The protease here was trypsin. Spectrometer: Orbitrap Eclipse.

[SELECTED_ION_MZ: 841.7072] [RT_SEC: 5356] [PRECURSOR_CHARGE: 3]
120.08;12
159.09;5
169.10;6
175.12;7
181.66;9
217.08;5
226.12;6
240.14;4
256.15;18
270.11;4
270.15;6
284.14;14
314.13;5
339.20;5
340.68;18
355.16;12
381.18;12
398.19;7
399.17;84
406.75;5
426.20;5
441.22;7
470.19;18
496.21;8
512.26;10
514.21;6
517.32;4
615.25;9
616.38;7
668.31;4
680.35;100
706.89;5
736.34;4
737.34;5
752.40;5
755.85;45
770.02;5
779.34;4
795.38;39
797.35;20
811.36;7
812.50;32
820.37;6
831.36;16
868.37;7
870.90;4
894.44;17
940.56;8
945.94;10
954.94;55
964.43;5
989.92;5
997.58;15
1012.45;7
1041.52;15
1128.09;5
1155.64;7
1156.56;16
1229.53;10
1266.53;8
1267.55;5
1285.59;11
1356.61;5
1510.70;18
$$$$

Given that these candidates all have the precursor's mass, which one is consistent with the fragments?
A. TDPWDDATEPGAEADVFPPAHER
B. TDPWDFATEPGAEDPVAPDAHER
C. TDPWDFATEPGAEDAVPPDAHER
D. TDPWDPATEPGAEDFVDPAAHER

Choice D (TDPWDPATEPGAEDFVDPAAHER). Matching b and y ions: 8 for A, 11 for B, 9 for C and 21 for D.

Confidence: 99%
Peak assignments: 175.12 -> y1; 441.22 -> y3; 512.26 -> y4; 680.35 -> y6; 340.68 -> y6^2; 795.38 -> y7; 398.19 -> y7^2; 894.44 -> y8; 1041.52 -> y9; 1156.56 -> y10; 1285.59 -> y11; 1356.61 -> y12; 1510.70 -> y14; 755.85 -> y14^2; 820.37 -> y15^2; 870.90 -> y16^2; 954.94 -> y18^2; 1012.45 -> y19^2; 217.08 -> b2; 314.13 -> b3; 615.25 -> b5; 811.36 -> y15-H2O^2; 945.94 -> y18-H2O^2; 169.10 -> internal PA; 226.12 -> internal PGA; 240.14 -> internal PAA; 256.15 -> internal PW-CO; 270.15 -> internal PAT; 284.14 -> internal PW; 355.16 -> internal EPGA; 399.17 -> internal DPW; 470.19 -> internal PGAED; 120.08 -> immonium F; 159.09 -> immonium W
Further peaks fit a co-eluting peptide: GADM[Oxidation]VFVTAGEGGGTGTGGAPVVASIAR (3+, m/z 841.08): 616.38 -> y6; 736.34 -> b7; 812.50 -> y8; 940.56 -> y10; 997.58 -> y11